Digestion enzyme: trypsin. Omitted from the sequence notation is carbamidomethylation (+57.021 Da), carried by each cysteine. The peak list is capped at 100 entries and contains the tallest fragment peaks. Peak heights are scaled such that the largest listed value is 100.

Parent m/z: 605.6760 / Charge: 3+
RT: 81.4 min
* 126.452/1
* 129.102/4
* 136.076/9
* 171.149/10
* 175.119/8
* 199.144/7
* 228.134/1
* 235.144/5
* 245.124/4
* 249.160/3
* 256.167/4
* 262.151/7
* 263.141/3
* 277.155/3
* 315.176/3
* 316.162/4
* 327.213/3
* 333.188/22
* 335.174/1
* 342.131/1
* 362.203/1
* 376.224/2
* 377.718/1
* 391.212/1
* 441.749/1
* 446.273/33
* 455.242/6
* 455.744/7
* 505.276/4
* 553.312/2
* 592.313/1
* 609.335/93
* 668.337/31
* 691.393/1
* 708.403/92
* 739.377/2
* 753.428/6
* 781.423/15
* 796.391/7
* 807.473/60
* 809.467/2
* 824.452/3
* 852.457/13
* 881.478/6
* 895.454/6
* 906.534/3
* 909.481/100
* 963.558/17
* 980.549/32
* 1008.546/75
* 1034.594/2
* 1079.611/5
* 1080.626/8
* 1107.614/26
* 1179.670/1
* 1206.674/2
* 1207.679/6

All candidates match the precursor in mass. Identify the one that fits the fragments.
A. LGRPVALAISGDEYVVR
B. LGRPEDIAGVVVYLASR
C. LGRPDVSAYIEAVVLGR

B. A count of matched b and y ions gives 3 for A, 22 for B and 2 for C.

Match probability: 99%
Fragment ions: 175.119 y1+ | 262.151 y2+ | 333.188 y3+ | 446.273 y4+ | 609.335 y5+ | 708.403 y6+ | 807.473 y7+ | 906.534 y8+ | 963.558 y9+ | 1034.594 y10+ | 327.213 b3+ | 553.312 b5+ | 277.155 b5++ | 668.337 b6+ | 781.423 b7+ | 391.212 b7++ | 852.457 b8+ | 909.481 b9+ | 455.242 b9++ | 1008.546 b10+ | 1107.614 b11+ | 1206.674 b12+ | 245.124 y2-NH3+ | 315.176 y3-H2O+ | 316.162 y3-NH3+ | 592.313 y5-NH3+ | 753.428 a7+ | 881.478 a9+ | 980.549 a10+ | 171.149 VV-CO internal | 199.144 VV internal | 228.134 AGV internal | 235.144 VY-CO internal | 256.167 GVV internal | 263.141 VY internal | 342.131 PED internal | 376.224 VYL internal | 136.076 Imm-Y